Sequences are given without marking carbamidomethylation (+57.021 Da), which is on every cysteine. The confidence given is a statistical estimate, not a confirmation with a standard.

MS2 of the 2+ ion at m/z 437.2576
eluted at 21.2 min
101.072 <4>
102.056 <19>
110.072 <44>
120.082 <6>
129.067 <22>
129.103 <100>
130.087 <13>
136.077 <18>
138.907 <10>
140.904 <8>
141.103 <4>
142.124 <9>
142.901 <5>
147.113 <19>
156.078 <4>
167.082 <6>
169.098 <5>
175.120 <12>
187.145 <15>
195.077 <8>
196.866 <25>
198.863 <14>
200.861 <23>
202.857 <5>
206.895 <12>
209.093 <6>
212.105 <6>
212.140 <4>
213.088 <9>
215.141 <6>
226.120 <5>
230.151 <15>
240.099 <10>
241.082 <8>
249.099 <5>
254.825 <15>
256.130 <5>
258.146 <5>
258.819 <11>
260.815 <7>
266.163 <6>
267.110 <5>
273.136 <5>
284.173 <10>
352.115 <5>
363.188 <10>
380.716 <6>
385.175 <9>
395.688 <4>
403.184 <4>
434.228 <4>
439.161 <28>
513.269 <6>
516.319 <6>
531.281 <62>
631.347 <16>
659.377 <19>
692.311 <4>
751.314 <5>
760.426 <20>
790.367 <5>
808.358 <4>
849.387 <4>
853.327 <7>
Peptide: ITKPASEK, confident
Modifications: none
Chemical formula: C38H68N10O13
Error: +4.5 ppm
Matched intensity: 41%
Protein match: Isocitrate dehydrogenase [NAD] subunit 2, mitochondrial (IDH2, A0A1D8PGS5)
Protein's organism: Candida albicans
Termini: one end was not made by the enzyme
Order not fixed by the main ion series: S6-E7
Peak labels: 102.056: immonium E | 129.103: y1-H2O | 130.087: y1-NH3 | 147.113: y1 | 187.145: a2 | 215.141: b2 | 256.130: int. PAS | 258.146: y2-H2O | 363.188: y3 | 380.716: y7++ | 385.175: int. PASE | 434.228: y4 | 513.269: y5-H2O | 531.281: y5 | 659.377: y6 | 760.426: y7

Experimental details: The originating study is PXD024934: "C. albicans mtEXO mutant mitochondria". The sample originates from Candida albicans. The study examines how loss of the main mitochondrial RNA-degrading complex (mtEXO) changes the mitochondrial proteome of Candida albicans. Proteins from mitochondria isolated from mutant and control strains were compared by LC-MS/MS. Conditions of this sample: material: isolated mitochondria; extract: FASP trypsin digest. The sample was digested using trypsin. Spectra were recorded on LTQ Orbitrap Elite using HCD fragmentation.